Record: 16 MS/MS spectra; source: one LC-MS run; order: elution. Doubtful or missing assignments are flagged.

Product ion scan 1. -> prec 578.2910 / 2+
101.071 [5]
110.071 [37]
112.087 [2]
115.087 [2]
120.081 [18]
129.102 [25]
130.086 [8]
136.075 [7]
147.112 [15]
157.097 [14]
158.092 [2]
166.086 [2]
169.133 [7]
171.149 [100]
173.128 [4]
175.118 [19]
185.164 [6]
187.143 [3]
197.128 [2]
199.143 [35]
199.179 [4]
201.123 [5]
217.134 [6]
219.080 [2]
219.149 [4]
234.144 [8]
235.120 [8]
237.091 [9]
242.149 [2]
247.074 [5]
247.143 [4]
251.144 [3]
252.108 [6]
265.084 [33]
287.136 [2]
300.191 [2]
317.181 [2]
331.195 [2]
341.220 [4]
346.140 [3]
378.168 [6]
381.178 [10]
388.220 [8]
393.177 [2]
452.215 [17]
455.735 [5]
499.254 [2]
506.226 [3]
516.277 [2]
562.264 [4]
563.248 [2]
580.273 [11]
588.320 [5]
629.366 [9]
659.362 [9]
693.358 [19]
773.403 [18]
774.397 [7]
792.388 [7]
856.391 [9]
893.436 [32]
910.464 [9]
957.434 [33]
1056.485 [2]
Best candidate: FPHNAHLYR selected as M+1, 0.90
Peak identities:
175.118: y1
588.320: y4
659.362: y5
773.403: y6
910.464: y7
455.735: y7++
158.092: y1-NH3
893.436: y7-NH3
217.134: a2
110.071: H immonium
112.087: R-NH3 immonium
120.081: F immonium
136.075: Y immonium

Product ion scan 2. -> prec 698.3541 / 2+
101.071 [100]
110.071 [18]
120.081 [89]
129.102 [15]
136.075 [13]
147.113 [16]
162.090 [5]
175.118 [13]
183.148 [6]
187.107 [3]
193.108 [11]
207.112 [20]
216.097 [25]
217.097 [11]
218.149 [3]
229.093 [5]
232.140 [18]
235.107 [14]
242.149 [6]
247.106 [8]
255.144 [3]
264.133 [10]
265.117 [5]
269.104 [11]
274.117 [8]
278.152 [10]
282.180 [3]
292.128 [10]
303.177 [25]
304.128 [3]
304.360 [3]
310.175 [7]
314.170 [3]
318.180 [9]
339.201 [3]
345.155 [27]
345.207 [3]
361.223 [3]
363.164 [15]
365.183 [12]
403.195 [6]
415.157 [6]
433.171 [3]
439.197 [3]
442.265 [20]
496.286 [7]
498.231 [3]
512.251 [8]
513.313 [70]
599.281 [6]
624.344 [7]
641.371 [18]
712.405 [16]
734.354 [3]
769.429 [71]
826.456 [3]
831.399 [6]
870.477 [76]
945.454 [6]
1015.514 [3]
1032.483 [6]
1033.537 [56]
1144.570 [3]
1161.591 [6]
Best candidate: not identified

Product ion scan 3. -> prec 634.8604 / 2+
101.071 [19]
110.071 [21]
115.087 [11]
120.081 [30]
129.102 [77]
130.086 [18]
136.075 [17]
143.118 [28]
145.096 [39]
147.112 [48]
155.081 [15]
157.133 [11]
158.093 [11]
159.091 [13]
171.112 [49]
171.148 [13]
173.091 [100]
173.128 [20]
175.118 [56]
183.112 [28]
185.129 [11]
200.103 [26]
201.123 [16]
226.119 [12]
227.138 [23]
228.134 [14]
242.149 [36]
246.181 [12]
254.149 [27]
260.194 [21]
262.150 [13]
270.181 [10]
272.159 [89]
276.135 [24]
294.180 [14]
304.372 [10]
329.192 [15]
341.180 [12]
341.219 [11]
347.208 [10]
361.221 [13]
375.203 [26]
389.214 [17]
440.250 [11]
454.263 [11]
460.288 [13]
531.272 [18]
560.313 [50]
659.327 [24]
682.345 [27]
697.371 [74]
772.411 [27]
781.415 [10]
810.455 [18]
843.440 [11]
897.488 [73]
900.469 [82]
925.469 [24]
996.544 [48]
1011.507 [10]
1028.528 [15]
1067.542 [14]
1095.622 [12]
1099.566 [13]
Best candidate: TAVVSIHGLQSR selected as M+1, 0.99
Peak identities:
175.118: y1
262.150: y2
560.313: y5
697.371: y6
810.455: y7
897.488: y8
1095.622: y10
173.091: b2
272.159: b3
158.093: y1-NH3
155.081: b2-H2O
254.149: b3-H2O
440.250: b5-H2O
145.096: a2
270.181: internal-AVV
101.071: Q immonium
110.071: H immonium

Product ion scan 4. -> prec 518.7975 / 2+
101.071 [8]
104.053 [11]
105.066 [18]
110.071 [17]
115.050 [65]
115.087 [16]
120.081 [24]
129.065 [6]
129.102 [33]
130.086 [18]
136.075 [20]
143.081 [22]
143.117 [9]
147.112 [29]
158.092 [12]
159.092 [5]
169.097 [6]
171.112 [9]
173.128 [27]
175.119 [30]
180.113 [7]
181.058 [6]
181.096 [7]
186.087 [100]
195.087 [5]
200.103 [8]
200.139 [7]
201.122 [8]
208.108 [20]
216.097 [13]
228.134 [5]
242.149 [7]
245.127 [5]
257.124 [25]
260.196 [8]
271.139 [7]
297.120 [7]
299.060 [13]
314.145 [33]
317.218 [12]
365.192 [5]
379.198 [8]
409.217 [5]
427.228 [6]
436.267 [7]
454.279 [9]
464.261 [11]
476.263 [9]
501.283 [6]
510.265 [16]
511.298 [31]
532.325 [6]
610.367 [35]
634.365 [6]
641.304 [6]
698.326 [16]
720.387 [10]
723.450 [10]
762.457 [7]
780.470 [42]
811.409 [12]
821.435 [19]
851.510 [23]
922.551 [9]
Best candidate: [Carbamyl]-AAAGLVGHGLK, 0.90
Peak identities:
147.112: y1
260.196: y2
317.218: y3
454.279: y4
511.298: y5
610.367: y6
723.450: y7
780.470: y8
851.510: y9
922.551: y10
115.050: b1
186.087: b2
257.124: b3
314.145: b4
427.228: b5
129.102: y1-H2O
130.086: y1-NH3
436.267: y4-H2O
409.217: b5-H2O
158.092: a2
101.071: internal-AG-CO
115.087: internal-AA-CO
129.065: internal-AG
143.081: internal-AA
143.117: internal-GL-CO
171.112: internal-GL
195.087: internal-GH
200.103: internal-AAG
242.149: internal-AGL
365.192: internal-GHGL
110.071: H immonium

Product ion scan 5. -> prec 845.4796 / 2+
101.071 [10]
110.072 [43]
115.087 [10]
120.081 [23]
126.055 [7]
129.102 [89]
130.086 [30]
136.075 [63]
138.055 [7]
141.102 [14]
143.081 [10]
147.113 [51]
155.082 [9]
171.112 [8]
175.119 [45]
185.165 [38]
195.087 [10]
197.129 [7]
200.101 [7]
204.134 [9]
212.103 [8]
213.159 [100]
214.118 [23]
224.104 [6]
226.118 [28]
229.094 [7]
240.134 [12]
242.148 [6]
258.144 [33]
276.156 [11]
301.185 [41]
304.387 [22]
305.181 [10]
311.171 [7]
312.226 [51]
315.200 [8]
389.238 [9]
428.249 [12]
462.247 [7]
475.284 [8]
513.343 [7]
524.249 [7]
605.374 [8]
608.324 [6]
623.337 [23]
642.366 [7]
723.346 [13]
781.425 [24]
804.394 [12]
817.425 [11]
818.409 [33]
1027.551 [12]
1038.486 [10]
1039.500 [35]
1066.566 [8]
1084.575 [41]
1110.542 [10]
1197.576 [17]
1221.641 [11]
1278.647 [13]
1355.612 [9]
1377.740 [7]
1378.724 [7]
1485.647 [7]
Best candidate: VLVVGHGPIGHSFIEK selected as M+1, 0.99
Peak identities:
147.113: y1
276.156: y2
389.238: y3
623.337: y5
817.425: y7
1027.551: y9
1084.575: y10
1221.641: y11
1278.647: y12
1377.740: y13
213.159: b2
312.226: b3
605.374: b6
129.102: y1-H2O
130.086: y1-NH3
258.144: y2-H2O
1066.566: y10-H2O
185.165: a2
155.082: internal-GP
171.112: internal-IG
195.087: internal-GH
110.072: H immonium
120.081: F immonium

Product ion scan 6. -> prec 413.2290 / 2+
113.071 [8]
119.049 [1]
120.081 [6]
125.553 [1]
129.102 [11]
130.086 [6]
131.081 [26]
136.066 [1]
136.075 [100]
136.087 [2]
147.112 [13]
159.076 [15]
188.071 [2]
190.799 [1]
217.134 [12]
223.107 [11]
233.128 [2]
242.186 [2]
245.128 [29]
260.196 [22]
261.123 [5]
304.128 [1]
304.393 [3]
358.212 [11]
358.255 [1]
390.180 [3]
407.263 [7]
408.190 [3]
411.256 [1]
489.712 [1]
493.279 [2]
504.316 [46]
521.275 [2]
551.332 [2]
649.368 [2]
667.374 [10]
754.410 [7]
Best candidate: ASYPFLK, 0.99
Peak identities:
147.112: y1
260.196: y2
407.263: y3
504.316: y4
667.374: y5
754.410: y6
159.076: b2
129.102: y1-H2O
130.086: y1-NH3
242.186: y2-H2O
304.128: b3-H2O
131.081: a2
217.134: internal-PF-CO
233.128: internal-YP-CO
245.128: internal-PF
261.123: internal-YP
358.212: internal-PFL
408.190: internal-YPF
521.275: internal-YPFL
120.081: F immonium
136.075: Y immonium

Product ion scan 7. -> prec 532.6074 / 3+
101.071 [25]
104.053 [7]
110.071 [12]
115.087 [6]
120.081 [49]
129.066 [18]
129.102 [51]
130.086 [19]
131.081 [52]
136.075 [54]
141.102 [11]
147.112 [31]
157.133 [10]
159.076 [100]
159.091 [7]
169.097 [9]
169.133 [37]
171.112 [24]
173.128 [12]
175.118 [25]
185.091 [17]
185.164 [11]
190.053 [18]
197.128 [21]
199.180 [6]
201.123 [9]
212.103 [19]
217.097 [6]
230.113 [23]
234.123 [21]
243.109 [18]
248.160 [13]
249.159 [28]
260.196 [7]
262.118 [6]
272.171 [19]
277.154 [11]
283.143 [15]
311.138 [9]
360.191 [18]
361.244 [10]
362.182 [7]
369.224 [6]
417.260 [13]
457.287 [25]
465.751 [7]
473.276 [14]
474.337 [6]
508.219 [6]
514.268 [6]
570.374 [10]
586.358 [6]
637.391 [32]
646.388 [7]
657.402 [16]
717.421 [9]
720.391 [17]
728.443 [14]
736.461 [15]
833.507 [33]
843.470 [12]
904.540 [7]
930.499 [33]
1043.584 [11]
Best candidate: GANFYLSDASVGK[Methyl]PR, 0.35 / anything else, 0.65
Peak identities:
175.118: y1
272.171: y2
570.374: y5
657.402: y6
728.443: y7
843.470: y8
930.499: y9
465.751: y9++
1043.584: y10
129.066: b2
243.109: b3
101.071: a2
120.081: F immonium
136.075: Y immonium

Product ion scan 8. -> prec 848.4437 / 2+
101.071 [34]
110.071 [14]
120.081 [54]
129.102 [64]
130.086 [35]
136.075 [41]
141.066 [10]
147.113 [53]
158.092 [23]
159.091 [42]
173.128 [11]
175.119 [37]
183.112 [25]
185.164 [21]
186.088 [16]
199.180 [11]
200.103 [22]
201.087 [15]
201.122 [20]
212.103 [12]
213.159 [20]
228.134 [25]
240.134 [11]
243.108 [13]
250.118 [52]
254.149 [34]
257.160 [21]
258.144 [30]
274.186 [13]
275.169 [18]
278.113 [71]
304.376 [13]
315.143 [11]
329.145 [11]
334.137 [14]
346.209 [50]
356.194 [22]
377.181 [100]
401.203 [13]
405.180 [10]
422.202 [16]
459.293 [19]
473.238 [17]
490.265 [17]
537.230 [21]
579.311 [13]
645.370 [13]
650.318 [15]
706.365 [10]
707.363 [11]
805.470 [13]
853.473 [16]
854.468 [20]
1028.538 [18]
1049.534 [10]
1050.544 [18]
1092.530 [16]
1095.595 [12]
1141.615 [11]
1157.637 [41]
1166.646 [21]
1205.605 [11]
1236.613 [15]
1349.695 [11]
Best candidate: NYVLLGTNAVIDQM[Oxidation]K selected as M+1, 0.95
Peak identities:
147.113: y1
422.202: y3
537.230: y4
650.318: y5
1092.530: y10
1205.605: y11
278.113: b2
377.181: b3
490.265: b4
129.102: y1-H2O
130.086: y1-NH3
405.180: y3-NH3
473.238: b4-NH3
1028.538: b10-NH3
1141.615: b11-NH3
250.118: a2
101.071: Q immonium
136.075: Y immonium

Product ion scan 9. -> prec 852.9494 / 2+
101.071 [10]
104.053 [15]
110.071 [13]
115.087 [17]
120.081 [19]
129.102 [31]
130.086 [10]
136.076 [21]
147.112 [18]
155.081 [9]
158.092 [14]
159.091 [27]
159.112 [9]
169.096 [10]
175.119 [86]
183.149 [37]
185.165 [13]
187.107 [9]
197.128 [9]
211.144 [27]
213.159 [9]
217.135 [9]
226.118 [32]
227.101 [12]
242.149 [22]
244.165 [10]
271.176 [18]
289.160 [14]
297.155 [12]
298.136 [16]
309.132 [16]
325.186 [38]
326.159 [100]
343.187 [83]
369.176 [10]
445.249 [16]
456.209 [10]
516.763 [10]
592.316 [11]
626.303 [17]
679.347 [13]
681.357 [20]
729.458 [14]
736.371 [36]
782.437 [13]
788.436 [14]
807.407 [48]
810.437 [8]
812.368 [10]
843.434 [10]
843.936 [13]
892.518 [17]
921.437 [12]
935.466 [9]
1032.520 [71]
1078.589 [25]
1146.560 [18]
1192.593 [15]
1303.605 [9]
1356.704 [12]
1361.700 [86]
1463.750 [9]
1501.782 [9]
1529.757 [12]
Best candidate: WRPEGGEYGLTGLLR selected as M+1, 0.85 / anything else, 0.15
Peak identities:
175.119: y1
729.458: y7
892.518: y8
1078.589: y10
1361.700: y13
681.357: y13++
343.187: b2
626.303: b5
812.368: b7
1303.605: b12
1529.757: b14
158.092: y1-NH3
271.176: y2-NH3
326.159: b2-NH3
1501.782: a14
843.434: p-H2O++
843.936: p-NH3++
227.101: internal-PE
136.076: Y immonium
159.091: W immonium

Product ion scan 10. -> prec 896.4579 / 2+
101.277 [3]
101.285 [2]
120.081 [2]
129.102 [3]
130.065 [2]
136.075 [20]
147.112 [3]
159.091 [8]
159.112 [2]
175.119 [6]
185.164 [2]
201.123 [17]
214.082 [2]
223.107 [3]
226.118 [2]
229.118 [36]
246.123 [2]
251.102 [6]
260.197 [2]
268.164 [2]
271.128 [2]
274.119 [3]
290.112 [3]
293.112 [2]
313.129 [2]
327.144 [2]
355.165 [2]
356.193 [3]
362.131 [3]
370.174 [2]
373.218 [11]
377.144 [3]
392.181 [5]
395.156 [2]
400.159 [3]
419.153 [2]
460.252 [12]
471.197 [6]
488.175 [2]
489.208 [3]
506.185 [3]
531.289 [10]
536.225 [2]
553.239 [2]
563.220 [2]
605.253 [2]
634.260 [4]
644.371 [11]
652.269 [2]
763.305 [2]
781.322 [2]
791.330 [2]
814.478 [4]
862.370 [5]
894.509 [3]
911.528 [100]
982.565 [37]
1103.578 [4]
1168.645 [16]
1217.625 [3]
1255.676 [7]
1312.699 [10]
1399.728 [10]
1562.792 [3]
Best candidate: VQ[Deamidated]YSGSWAPGLLASPTR selected as M+1, 0.90
Peak identities:
175.119: y1
373.218: y3
460.252: y4
531.289: y5
644.371: y6
814.478: y8
911.528: y9
982.565: y10
1168.645: y11
1255.676: y12
1312.699: y13
1399.728: y14
1562.792: y15
229.118: b2
392.181: b3
356.193: y3-NH3
894.509: y9-NH3
605.253: b6-H2O
791.330: b7-H2O
862.370: b8-H2O
201.123: a2
223.107: internal-YS-CO
226.118: internal-APG
246.123: internal-SW-CO
251.102: internal-YS
268.164: internal-PGL
274.119: internal-SW
293.112: internal-Q[Deamidated]Y
395.156: internal-YSGS
136.075: Y immonium
159.091: W immonium

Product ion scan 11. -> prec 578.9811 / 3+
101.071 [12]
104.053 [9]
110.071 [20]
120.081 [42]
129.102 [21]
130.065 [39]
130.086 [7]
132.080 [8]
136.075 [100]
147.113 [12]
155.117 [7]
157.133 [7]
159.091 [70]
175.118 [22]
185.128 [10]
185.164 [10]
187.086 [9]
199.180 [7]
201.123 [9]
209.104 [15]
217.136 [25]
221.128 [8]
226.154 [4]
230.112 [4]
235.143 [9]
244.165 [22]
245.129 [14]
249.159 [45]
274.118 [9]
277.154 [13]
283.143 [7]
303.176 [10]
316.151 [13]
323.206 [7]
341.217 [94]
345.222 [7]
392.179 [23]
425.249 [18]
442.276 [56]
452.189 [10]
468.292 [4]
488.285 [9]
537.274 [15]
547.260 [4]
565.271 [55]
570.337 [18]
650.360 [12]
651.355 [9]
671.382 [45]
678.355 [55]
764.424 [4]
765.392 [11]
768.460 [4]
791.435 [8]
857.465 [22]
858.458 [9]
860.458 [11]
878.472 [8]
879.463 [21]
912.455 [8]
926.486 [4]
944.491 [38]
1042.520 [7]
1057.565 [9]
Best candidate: unknown

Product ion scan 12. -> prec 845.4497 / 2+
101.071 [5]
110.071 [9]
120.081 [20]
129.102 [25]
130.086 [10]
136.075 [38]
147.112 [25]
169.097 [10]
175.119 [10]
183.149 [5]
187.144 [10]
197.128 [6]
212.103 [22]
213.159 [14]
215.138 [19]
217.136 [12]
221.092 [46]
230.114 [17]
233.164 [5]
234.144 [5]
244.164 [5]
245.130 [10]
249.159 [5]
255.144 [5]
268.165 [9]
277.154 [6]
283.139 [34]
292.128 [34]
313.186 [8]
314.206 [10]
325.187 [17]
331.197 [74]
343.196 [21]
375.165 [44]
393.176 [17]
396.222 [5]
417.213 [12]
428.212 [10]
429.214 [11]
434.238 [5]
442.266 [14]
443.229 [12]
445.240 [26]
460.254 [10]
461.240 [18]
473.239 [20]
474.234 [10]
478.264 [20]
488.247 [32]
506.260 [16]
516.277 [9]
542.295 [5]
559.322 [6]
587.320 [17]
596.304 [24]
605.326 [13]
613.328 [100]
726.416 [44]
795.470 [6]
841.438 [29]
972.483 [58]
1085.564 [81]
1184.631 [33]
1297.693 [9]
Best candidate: unidentified

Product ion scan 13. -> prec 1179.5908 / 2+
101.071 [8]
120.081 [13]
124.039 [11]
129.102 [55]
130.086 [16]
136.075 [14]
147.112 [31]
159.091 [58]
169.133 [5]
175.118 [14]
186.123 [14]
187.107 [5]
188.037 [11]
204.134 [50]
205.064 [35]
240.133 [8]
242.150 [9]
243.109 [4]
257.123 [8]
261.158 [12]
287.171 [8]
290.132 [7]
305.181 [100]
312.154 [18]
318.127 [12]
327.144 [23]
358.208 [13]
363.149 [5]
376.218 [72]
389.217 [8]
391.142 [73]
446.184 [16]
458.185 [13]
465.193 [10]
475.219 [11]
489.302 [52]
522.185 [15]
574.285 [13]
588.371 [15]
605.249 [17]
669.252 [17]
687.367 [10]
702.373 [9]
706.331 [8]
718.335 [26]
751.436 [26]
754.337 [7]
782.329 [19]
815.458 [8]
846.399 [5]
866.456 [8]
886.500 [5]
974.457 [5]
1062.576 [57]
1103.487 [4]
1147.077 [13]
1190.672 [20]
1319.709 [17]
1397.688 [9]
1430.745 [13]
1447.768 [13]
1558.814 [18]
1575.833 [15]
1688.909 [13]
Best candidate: GM[Oxidation]WMFLQQEKPVDYVLATGK selected as M+1, 0.98
Peak identities:
147.112: y1
204.134: y2
305.181: y3
376.218: y4
489.302: y5
588.371: y6
751.436: y7
866.456: y8
1062.576: y10
1190.672: y11
1319.709: y12
1447.768: y13
1575.833: y14
1688.909: y15
205.064: b2
391.142: b3
522.185: b4
669.252: b5
782.329: b6
129.102: y1-H2O
130.086: y1-NH3
186.123: y2-H2O
187.107: y2-NH3
287.171: y3-H2O
358.208: y4-H2O
1430.745: y13-NH3
1558.814: y14-NH3
327.144: b3-CH4SO
458.185: b4-CH4SO
605.249: b5-CH4SO
718.335: b6-CH4SO
846.399: b7-CH4SO
974.457: b8-CH4SO
1103.487: b9-CH4SO
363.149: a3
754.337: a6
1147.077: p-CH4SO++
242.150: internal-LQ
257.123: internal-QQ
261.158: internal-FL
290.132: internal-WM-CO
312.154: internal-PVD
318.127: internal-WM
389.217: internal-FLQ
465.193: internal-WMF
475.219: internal-PVDY
574.285: internal-PVDYV
687.367: internal-PVDYVL
101.071: Q immonium
120.081: F immonium
136.075: Y immonium
159.091: W immonium

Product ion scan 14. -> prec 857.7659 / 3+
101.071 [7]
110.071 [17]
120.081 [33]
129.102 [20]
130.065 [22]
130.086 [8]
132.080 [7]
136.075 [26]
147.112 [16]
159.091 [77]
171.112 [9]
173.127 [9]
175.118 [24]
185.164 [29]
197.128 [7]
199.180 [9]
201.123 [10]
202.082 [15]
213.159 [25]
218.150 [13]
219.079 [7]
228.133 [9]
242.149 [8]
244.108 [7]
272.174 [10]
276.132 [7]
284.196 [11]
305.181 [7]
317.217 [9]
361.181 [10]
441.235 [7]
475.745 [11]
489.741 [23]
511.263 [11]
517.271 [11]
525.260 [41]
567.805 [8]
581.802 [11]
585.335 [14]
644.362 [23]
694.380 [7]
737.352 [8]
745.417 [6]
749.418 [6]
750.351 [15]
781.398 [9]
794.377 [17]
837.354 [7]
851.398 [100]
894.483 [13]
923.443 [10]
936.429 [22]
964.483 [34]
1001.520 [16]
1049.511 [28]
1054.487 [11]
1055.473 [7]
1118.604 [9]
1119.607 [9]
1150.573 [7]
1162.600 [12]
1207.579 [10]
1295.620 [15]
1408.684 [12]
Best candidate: LVAYHEAGHAILGALMNDYDVVAK selected as M+1, 0.85 / anything else, 0.15
Peak identities:
147.112: y1
218.150: y2
317.217: y3
694.380: y6
923.443: y8
1054.487: y9
1295.620: y12
213.159: b2
284.196: b3
489.741: b9++
1049.511: b10
525.260: b10++
1162.600: b11
581.802: b11++
129.102: y1-H2O
130.086: y1-NH3
201.123: y2-NH3
185.164: a2
242.149: internal-LGA
110.071: H immonium
136.075: Y immonium

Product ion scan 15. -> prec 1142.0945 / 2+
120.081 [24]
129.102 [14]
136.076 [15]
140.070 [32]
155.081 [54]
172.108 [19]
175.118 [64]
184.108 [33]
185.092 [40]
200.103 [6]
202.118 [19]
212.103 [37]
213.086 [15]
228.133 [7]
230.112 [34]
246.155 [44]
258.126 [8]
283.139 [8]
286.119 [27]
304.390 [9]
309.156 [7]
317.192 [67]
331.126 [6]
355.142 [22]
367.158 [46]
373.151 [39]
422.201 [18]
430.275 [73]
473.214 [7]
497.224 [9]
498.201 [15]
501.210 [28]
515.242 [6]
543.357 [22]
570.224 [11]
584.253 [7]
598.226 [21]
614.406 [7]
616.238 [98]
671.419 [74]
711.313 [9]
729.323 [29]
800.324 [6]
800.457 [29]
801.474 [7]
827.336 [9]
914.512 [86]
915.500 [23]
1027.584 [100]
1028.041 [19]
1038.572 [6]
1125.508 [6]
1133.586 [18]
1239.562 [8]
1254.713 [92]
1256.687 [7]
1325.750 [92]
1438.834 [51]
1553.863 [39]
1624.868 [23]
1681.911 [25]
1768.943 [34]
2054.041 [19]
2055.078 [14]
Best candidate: QTPGMSGADLANLLNEGAILAAR, 0.90
Peak identities:
175.118: y1
246.155: y2
317.192: y3
430.275: y4
543.357: y5
671.419: y7
800.457: y8
914.512: y9
1027.584: y10
1254.713: y12
1325.750: y13
1438.834: y14
1553.863: y15
1681.911: y17
1768.943: y18
2054.041: y21
230.112: b2
212.103: b2-H2O
213.086: b2-NH3
309.156: b3-H2O
367.158: b4-NH3
497.224: b5-H2O
498.201: b5-NH3
584.253: b6-H2O
827.336: b9-H2O
1125.508: b12-H2O
1239.562: b13-NH3
202.118: a2
1133.586: p-NH3++
155.081: internal-PG
228.133: internal-NL
286.119: internal-PGM
331.126: internal-SGAD
373.151: internal-PGMS
501.210: internal-PGMSGA

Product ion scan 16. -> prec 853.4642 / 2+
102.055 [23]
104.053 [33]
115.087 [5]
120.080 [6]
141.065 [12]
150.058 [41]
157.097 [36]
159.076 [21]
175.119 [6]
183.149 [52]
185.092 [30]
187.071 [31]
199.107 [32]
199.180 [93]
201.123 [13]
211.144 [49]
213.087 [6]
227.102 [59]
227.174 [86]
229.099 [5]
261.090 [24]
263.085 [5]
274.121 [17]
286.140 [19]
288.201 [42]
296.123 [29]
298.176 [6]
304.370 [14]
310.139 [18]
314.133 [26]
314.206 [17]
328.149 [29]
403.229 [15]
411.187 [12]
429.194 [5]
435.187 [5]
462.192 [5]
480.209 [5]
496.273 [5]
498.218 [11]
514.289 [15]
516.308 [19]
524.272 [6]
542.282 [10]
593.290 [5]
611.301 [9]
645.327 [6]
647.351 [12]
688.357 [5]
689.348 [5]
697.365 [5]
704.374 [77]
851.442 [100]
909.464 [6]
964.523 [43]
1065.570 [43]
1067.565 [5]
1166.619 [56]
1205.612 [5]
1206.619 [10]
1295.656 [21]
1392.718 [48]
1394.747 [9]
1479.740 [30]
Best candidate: none found

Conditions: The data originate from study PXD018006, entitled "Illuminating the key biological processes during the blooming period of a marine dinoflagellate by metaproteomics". The sample under study is from Prorocentrum donghaiense. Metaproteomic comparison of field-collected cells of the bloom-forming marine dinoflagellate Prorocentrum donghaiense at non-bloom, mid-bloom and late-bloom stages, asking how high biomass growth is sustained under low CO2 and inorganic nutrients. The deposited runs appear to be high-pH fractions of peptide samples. Conditions of this sample: material: cells (field phytoplankton); setting: coastal sea, dinoflagellate bloom area; extract: tryptic peptides, high-pH reversed-phase fraction. The peptides come from proteins digested with trypsin. The measurements used Q Exactive HF as the mass spectrometer and HCD for fragmentation.